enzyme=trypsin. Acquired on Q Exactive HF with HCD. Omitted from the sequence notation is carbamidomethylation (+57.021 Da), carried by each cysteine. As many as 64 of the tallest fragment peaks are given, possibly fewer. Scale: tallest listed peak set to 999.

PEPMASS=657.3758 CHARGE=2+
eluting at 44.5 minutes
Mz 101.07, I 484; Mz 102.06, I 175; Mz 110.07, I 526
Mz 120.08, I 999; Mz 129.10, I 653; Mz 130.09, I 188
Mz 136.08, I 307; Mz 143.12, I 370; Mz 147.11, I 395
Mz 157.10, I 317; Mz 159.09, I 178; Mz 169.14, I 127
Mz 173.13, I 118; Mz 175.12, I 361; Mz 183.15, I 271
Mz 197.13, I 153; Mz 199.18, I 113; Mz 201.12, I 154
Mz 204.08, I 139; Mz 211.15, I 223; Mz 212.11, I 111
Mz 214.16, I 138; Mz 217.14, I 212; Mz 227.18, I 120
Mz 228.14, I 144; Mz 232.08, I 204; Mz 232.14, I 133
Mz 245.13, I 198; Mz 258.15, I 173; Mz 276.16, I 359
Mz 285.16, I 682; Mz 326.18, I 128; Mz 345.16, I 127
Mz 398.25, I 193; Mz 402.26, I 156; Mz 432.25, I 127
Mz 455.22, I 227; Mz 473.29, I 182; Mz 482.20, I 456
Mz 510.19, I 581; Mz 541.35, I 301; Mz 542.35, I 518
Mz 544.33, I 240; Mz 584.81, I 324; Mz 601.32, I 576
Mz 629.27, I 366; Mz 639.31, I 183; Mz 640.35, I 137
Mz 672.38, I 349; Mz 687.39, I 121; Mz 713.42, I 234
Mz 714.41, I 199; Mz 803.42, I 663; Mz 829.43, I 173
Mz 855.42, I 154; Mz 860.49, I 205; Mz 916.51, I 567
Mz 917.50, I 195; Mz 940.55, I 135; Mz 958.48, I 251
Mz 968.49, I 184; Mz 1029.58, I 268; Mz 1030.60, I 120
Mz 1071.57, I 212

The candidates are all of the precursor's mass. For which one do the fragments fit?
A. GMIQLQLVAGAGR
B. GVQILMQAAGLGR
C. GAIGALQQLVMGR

Chosen: B (GVQILMQAAGLGR).

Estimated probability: 99%
Peak assignments:
285.16: b3
803.42: y8
129.10: a2
916.51: y9
101.07: imm Q
175.12: y1
672.38: y7
157.10: b2
1029.58: y10
544.33: y6
398.25: b4
473.29: y5
402.26: y4
228.14: internal-GLG
232.14: y2
Likely also present: FPLEDIPLDEK [z=2] - y1 147.11, b2 245.13, y5 601.32, y6 714.41, y7 829.43, y8 958.48, y9 1071.57